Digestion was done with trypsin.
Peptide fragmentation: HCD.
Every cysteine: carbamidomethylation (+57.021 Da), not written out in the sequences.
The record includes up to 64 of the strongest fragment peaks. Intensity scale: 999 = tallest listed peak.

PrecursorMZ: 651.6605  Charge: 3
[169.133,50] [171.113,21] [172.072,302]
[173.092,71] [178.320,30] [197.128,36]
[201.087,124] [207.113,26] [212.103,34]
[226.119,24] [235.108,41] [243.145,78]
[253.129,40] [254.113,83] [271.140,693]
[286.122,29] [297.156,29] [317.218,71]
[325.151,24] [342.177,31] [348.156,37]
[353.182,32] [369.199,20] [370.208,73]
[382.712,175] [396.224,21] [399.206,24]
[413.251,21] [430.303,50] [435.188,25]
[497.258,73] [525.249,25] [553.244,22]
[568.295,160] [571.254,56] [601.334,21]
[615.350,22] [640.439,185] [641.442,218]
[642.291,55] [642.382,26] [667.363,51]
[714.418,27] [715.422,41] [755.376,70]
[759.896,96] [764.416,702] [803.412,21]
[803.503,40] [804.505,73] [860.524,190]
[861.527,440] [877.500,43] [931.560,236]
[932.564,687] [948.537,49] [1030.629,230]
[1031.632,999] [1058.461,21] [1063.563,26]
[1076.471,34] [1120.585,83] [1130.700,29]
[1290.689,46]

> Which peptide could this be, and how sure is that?
AEFSPMGLGDAIPVAGAHGR
Certainty: confident

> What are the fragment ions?
764.416: y8
382.712: y8^2
568.295: y6
201.087: b2
759.896: y16^2
1120.585: y12
497.258: y5
173.092: a2
571.254: int. PMGLGD
667.363: y7
948.537: y10
1290.689: y14
877.500: y9
348.156: b3
1076.471: b11
286.122: int. PMG
1063.563: y11
435.188: b4
399.206: int. PMGL
1058.461: b11-18
396.224: int. PVAGA
803.412: y17^2
369.199: y3
Probably co-isolated: NGVVAGYPLIGLK, charge 2, m/z 650.89; its peaks: b2 172.072, b3 271.140, y3 317.218, b4 370.208, y4 430.303, y6 640.439, y7 803.503, y8 860.524, y9 931.560, y10 1030.629